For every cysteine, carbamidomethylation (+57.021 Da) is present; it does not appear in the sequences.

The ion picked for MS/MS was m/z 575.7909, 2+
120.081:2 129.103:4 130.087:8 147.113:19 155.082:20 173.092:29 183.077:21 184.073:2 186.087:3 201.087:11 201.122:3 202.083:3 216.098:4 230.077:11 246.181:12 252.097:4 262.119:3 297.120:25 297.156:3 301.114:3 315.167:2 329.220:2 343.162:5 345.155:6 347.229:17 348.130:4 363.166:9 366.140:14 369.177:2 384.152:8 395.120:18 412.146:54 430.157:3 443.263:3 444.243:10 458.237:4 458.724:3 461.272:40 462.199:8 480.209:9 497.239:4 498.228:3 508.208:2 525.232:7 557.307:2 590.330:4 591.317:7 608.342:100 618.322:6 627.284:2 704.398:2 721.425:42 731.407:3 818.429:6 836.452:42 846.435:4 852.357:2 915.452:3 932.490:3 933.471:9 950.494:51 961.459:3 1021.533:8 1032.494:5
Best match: EANDLFNTVK (99%)
Molecular formula: C50H79N13O18 | Share of listed intensity explained: 81% | Backbone bonds with an ion: 9 of 9 | Protein match: Uncharacterized protein LOC113496684 (LOC113496684, A0A7E5VTX1) | Residues the ladder does not order: none
Assigned peaks: 608.342 is y_5 | 412.146 is b_4-H2O | 950.494 is y_8 | 721.425 is y_6 | 836.452 is y_7 | 461.272 is y_4 | 173.092 is a_2 | 297.120 is b_3-H2O | 183.077 is b_2-H2O | 147.113 is y_1 | 347.229 is y_3 | 246.181 is y_2 | 230.077 is internal-ND | 201.087 is b_2 | 444.243 is y_4-NH3 | 363.166 is internal-FNT | 933.471 is y_8-NH3 | 1021.533 is y_9 | 130.087 is y_1-NH3 | 525.232 is b_5-H2O | 591.317 is y_5-NH3 | 345.155 is internal-FNT-H2O | 343.162 is internal-NDL | 129.103 is y_1-H2O | 590.330 is y_5-H2O | 216.098 is internal-NT | 202.083 is internal-ND-CO | 201.122 is internal-TV | 430.157 is b_4 | 301.114 is internal-AND | 297.156 is internal-NTV-H2O | 262.119 is internal-FN | 443.263 is y_4-H2O | 186.087 is internal-AN | 932.490 is y_8-H2O | 315.167 is internal-NTV | 704.398 is y_6-NH3 | 120.081 is Imm-F | 329.220 is y_3-H2O

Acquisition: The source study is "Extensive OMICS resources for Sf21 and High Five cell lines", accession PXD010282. Species listed for the study: Spodoptera frugiperda and Trichoplusia ni. Recorded for this sample: strain: High Five; material: cells; extract: tryptic peptides, high pH reversed-phase prefractionated; method: MaxQuant Andromeda peak list, HCD FTMS. The peptides result from digestion with trypsin. Peaks come from MaxQuant's processed lists, in which most multiply charged fragments are given as 1+.